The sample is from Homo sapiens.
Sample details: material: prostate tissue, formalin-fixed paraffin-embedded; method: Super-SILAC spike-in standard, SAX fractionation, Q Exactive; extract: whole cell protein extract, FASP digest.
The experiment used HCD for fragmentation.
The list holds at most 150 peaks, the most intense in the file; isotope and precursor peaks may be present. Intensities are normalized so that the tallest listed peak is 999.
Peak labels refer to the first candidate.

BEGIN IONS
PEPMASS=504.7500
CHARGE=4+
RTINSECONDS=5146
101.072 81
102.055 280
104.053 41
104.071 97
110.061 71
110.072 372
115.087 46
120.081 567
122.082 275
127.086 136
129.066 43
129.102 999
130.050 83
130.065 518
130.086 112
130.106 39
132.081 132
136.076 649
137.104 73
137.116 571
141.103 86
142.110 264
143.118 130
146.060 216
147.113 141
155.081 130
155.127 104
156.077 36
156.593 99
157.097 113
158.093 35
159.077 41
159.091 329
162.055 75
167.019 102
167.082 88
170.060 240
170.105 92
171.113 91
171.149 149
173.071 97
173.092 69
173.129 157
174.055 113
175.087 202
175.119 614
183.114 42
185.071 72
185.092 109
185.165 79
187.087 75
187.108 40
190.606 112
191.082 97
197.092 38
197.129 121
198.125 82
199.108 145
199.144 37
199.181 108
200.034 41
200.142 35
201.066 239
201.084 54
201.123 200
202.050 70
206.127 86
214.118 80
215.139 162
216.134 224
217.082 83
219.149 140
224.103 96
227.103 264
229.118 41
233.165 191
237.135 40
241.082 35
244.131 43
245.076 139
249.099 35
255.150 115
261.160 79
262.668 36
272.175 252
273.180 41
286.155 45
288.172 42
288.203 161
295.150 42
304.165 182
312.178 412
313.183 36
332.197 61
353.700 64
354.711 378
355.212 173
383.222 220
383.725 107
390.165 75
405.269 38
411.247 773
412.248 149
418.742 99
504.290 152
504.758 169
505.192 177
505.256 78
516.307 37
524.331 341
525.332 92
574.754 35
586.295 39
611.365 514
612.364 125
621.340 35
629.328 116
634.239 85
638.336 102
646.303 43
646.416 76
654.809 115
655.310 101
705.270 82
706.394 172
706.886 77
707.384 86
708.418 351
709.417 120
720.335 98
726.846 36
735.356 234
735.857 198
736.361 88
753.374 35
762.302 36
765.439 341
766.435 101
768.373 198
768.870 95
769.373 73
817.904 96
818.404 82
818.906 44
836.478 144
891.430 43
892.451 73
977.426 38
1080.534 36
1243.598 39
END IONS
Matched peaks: {"175.119": "y1 +R", "312.178": "y2 +H", "156.593": "y2^2+", "411.247": "y3 +V", "206.127": "y3^2+", "524.331": "y4 +I", "262.668": "y4^2+", "611.365": "y5 +S", "708.418": "y6 +P", "354.711": "y6^2+", "765.439": "y7 +G", "383.222": "y7^2+", "836.478": "y8 +A", "418.742": "y8^2+", "1243.598": "y11 +YDE", "158.093": "y1-NH3", "295.150": "y2-NH3", "272.175": "a2", "102.055": "immonium E", "110.072": "immonium H", "136.076": "immonium Y", "159.091": "immonium W", "273.180": "a2 isotope", "313.183": "y2 isotope", "355.212": "y6^2+ isotope", "383.725": "y7^2+ isotope", "412.248": "y3 isotope", "525.332": "y4 isotope", "612.364": "y5 isotope", "709.417": "y6 isotope"}
Proposed peptides:
1) WISKQ[+0.9840]EYDEAGPSIVHR	90%
2) WISKQEYDEAGPSIVHR isolated at M+1	10%
Molecular formula: C90H134N24O29
Calculated monoisotopic mass: 2014.9749 Da
Matched intensity: 34%